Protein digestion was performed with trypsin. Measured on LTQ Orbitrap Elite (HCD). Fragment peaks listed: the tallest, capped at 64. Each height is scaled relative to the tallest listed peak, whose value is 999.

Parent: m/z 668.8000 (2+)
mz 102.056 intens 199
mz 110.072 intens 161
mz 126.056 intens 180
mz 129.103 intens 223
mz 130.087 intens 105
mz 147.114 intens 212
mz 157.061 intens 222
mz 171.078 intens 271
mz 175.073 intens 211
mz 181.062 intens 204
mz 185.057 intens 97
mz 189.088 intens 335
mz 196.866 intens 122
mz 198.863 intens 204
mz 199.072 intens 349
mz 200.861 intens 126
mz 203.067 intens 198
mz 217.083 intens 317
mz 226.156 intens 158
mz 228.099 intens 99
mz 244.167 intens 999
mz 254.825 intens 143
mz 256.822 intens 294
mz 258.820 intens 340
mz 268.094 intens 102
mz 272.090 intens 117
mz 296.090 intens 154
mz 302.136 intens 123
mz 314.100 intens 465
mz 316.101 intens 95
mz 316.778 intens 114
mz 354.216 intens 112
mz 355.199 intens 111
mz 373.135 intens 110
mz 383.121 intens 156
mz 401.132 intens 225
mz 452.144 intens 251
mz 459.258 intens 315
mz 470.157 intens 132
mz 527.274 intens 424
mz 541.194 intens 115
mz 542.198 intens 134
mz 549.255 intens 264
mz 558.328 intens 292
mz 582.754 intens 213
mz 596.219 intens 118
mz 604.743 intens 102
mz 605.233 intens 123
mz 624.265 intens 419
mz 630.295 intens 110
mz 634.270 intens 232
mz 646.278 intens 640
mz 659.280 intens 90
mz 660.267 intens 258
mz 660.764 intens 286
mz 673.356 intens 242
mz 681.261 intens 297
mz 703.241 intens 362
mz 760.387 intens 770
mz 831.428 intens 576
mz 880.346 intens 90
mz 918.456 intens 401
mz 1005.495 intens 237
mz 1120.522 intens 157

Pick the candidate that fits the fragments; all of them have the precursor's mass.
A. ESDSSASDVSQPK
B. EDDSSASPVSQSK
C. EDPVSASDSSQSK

A - ESDSSASDVSQPK.

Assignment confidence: 99%
Fragment assignments:
- a1, 102.056
- y1-H2O, 129.103
- y1-NH3, 130.087
- y1, 147.114
- SS-H2O internal, 157.061
- SS internal, 175.073
- SD-H2O internal, 185.057
- a2, 189.088
- b2-H2O, 199.072
- SD internal, 203.067
- b2, 217.083
- y2-H2O, 226.156
- y2, 244.167
- SDV internal, 302.136
- b3-H2O, 314.100
- y3-H2O, 354.216
- y3-NH3, 355.199
- b4-H2O, 401.132
- y4, 459.258
- y5, 558.328
- y6, 673.356
- y7, 760.387
- y8, 831.428
- y9, 918.456
- y10, 1005.495
- y11, 1120.522